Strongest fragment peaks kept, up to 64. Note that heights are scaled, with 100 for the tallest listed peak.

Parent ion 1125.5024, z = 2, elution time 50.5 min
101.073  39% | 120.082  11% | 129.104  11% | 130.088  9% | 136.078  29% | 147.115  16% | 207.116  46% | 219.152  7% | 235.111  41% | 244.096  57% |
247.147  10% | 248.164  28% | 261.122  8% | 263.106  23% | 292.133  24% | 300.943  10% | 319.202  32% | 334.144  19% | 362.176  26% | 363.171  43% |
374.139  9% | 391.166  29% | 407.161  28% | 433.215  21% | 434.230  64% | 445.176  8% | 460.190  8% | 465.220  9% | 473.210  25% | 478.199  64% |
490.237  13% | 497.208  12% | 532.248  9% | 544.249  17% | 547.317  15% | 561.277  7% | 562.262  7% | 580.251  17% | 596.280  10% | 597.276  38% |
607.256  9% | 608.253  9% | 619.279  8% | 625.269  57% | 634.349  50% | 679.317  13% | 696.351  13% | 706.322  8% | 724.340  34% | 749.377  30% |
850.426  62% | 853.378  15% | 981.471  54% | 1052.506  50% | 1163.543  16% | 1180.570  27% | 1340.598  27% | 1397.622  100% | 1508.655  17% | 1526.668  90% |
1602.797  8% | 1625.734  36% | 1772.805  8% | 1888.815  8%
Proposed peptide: AYQDFVEGC(+57.02)QAMTDSIDATK
P(correct): 99%
Elemental formula: C94H144N24O36S2
Theoretical neutral mass: 2248.9616 Da
Bonds covered: 18 of 19
Source protein: LXG domain-containing protein (RAK27_02910, A0AAW9JZ42)
Position in protein: 90-109
Precursor neutral mass: 2248.990 Da
Residues whose order the peaks leave open: A1-Y2
Peak labels: y13 at 1397.622 | y14 at 1526.668 | y4 at 434.230 | b4 at 478.199 | y8 at 850.426 | QD internal at 244.096 | b5 at 625.269 | y9 at 981.471 | y6 at 634.349 | y10 at 1052.506 | a2 at 207.116 | b3 at 363.171 | b2 at 235.111 | Q immonium at 101.073 | a5 at 597.276 | y15 at 1625.734 | b6 at 724.340 | y3 at 319.202 | y7 at 749.377 | Y immonium at 136.078 | QDF internal at 391.166 | YQD internal at 407.161 | y2 at 248.164 | y12 at 1340.598 | y11 at 1180.570 | DFV internal at 362.176 | YQ internal at 292.133 | DF internal at 263.106 | FVEG internal at 433.215 | y14-H2O at 1508.655 | y11-NH3 at 1163.543 | y1 at 147.115 | y5 at 547.317 | b7 at 853.378 | QDFV internal at 490.237 | F immonium at 120.082 | y1-H2O at 129.104 | FV internal at 247.147 | y1-NH3 at 130.088 | b5-H2O at 607.256 | y16 at 1772.805 | b4-H2O at 460.190 | b6-H2O at 706.322 | FV-CO internal at 219.152

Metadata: The sample: material: bacterial cells; medium: meat simulation medium; time: exponential growth phase. The digest was prepared with trypsin. Note that the data were acquired on Q Exactive HF-X with HCD fragmentation.